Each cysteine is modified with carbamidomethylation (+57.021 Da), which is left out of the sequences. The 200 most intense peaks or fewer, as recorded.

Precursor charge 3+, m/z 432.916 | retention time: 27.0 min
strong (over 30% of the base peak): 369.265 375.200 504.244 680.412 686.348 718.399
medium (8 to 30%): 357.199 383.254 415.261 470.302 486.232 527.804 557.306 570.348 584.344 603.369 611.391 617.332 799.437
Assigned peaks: 375.200 y_3 +EAR, 504.244 y_4 +E, 617.332 y_5 +L, 686.348 y_6 +S[Dehydrated], 799.437 y_7 +L, 369.265 b_3 +RVL, 611.391 b_5 +EL, 680.412 b_6 +S[Dehydrated], 486.232 y_4-H2O
Top hit: RVLELS[Dehydrated]LEEAR 0.90
Mods: dehydration on S6
Molecular formula: C56H97N17O18
Monoisotopic mass: 1295.7197 Da
Bond coverage: 6 of 10
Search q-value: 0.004
Neutral mass: 1295.726 Da
Stretches of unproven order: R1-L3, E9-R11

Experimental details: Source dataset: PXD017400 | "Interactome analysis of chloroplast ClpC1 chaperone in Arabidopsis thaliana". This one is from Arabidopsis thaliana. The protease here was trypsin. For these measurements the instrument was Q Exactive.